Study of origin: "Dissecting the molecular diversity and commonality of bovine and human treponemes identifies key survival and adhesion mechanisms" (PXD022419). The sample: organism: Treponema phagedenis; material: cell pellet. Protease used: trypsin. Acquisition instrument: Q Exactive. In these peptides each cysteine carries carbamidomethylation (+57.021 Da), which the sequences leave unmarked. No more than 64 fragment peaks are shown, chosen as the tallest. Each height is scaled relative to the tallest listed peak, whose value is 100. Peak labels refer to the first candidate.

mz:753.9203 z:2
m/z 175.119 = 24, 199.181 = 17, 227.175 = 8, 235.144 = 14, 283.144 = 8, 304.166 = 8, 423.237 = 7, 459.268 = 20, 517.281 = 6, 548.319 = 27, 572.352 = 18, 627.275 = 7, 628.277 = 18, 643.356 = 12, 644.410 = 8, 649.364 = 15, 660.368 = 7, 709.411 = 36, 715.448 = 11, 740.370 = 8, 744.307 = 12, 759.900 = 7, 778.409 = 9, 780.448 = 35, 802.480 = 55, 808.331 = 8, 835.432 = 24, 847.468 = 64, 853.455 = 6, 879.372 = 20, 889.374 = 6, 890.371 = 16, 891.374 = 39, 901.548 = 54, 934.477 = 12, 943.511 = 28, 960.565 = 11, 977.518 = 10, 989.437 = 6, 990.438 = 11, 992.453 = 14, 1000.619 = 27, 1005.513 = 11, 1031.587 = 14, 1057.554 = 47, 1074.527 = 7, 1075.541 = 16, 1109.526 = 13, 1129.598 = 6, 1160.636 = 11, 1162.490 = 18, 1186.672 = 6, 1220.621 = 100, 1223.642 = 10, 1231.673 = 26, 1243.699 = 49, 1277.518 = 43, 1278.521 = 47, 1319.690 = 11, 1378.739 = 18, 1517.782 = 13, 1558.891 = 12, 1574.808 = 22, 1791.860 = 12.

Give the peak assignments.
[(175.119, "y1 +R"), (423.237, "y3 +FT"), (847.468, "y7"), (960.565, "y8 +I"), (1031.587, "y9 +A"), (1160.636, "y10 +E"), (1378.739, "y12 +FA"), (660.368, "b6"), (1231.673, "b11")]

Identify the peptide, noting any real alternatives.
KFAEAIPIVDFTR
Assignment confidence: very strong
Next best: nothing close
Another precursor seems to contribute: VGFYGCGPTVYNYAHIGNLR (3+, m/z 753.37): b3 304.166, y4 459.268, y5 572.352, y6 709.411, y7 780.448, y8 943.511, y9 1057.554, y10 1220.621, y11 1319.690, y13 1517.782, y14 1574.808, y16 1791.860